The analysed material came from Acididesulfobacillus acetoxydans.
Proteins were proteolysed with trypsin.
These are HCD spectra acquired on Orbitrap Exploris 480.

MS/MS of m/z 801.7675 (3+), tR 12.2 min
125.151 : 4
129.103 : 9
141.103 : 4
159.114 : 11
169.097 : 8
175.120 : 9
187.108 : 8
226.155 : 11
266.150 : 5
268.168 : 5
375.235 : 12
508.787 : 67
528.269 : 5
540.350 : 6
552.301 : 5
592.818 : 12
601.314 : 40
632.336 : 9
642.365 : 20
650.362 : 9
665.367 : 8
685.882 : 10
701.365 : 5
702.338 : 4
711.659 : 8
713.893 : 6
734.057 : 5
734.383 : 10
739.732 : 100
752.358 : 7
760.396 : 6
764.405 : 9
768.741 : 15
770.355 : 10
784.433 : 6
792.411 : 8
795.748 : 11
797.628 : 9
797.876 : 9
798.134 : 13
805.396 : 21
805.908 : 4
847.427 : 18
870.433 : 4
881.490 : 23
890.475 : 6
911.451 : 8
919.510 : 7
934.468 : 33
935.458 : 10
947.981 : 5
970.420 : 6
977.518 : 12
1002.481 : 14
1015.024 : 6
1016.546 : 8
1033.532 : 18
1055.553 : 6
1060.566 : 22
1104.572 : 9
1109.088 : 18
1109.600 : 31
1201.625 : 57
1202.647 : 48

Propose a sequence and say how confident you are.
#1 VSPPQRPGASPKPAVSSQAADSLR 0.99

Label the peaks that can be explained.
739.732: y(22) 3+
1201.625: y(12)
1202.647: b(12)
601.314: y(12) 2+
934.468: y(9)
1060.566: y(21) 2+
1109.088: y(22) 2+
1033.532: y(10)
847.427: y(8)
768.741: y(23) 3+
977.518: b(10)
375.235: y(3)
226.155: int(PK)
795.748: precursor-H2O 3+
159.114: a(2)
685.882: b(14) 2+
650.362: b(13) 2+
632.336: y(6)
175.120: y(1)
1104.572: y(11)
665.367: b(6)
169.097: b(2)-H2O
187.108: b(2)
760.396: y(7)
713.893: y(14) 2+
1015.024: b(21) 2+
890.475: b(9)
268.168: int(PAV)
266.150: b(3)-H2O